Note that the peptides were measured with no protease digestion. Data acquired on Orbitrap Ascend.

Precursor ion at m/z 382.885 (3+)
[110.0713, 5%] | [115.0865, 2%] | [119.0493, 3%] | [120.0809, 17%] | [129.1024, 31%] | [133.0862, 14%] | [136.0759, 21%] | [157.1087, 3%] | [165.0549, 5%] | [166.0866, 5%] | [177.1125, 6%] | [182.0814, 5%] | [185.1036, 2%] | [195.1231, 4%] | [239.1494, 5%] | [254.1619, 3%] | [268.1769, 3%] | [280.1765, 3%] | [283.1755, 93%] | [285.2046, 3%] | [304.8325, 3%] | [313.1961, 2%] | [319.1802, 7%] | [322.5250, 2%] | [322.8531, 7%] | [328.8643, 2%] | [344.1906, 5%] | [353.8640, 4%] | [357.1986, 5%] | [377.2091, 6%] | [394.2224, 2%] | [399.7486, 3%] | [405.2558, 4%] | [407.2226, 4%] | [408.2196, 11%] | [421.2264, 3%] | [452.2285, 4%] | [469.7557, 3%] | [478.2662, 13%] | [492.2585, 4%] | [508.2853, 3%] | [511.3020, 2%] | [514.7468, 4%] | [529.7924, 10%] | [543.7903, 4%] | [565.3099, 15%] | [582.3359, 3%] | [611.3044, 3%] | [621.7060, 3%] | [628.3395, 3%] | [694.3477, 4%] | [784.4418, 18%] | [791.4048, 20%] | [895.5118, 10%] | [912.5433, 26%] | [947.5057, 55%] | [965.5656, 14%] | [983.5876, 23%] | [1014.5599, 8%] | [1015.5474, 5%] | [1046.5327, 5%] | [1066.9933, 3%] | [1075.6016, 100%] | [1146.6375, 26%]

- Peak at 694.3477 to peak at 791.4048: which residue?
  gap=97.0571; residue=proline (P); residue mass=97.0528

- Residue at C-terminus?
  The residue is tyrosine (Y).

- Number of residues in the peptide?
  Its length is 9 residues.

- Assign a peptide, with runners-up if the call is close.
    AKRPELRNY: confident, 99%

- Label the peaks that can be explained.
  1075.6016 y8 | 947.5057 y7 | 1146.6375 parent | 136.0759 imm Y | 791.4048 y6 | 565.3099 y4 | 965.5656 b8 | 529.7924 y8-NH3++ | 377.2091 parent-NH3+++ | 182.0814 y1 | 694.3477 y5 | 452.2285 y3 | 582.3359 b5 | 511.3020 int. KRPE

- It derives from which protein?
  Long-chain-fatty-acid--CoA ligase 1 (ACSL1, P33121), residues 676 to 684.